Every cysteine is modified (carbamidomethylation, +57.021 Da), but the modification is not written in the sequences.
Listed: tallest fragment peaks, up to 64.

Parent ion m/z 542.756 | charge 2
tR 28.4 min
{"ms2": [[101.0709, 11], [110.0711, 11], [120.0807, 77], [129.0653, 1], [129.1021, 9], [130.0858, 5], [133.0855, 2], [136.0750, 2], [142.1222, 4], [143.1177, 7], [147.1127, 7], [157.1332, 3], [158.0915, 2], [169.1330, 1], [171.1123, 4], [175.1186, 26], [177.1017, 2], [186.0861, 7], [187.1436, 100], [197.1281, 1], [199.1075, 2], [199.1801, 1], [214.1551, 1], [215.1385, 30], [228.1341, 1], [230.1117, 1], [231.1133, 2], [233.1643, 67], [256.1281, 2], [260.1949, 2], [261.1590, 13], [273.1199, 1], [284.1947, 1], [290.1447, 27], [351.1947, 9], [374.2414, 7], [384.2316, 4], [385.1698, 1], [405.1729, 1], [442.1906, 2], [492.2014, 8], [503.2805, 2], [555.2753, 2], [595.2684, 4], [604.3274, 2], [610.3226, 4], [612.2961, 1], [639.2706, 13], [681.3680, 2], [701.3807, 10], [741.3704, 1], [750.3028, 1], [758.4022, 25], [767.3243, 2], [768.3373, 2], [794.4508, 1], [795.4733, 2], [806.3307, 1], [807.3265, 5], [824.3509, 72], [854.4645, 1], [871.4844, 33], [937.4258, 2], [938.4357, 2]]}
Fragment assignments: 175.12 [y1]; 290.14 [y2]; 405.17 [y3]; 492.20 [y4]; 639.27 [y5]; 767.32 [y6]; 824.35 [y7]; 937.43 [y8]; 261.16 [b2]; 158.09 [y1-NH3]; 273.12 [y2-NH3]; 750.30 [y6-NH3]; 806.33 [y7-H2O]; 807.33 [y7-NH3]; 233.16 [a2]; 143.12 [int. IG-CO]; 171.11 [int. IG]; 186.09 [int. GQ]; 101.07 [immonium Q]; 120.08 [immonium F]; 938.44 [y8 isotope]
Top hit: FIGQFSDDR
Reliability: secure, 99%
Calculated monoisotopic mass: 1083.4985 Da; Cleavages seen: 8 of 8; Protein match: DNA mismatch repair protein Msh6 (MSH6, P52701); Location: 569-577; Observed mass: 1083.497 Da

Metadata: organism=Homo sapiens. MS2 fragmentation method: HCD.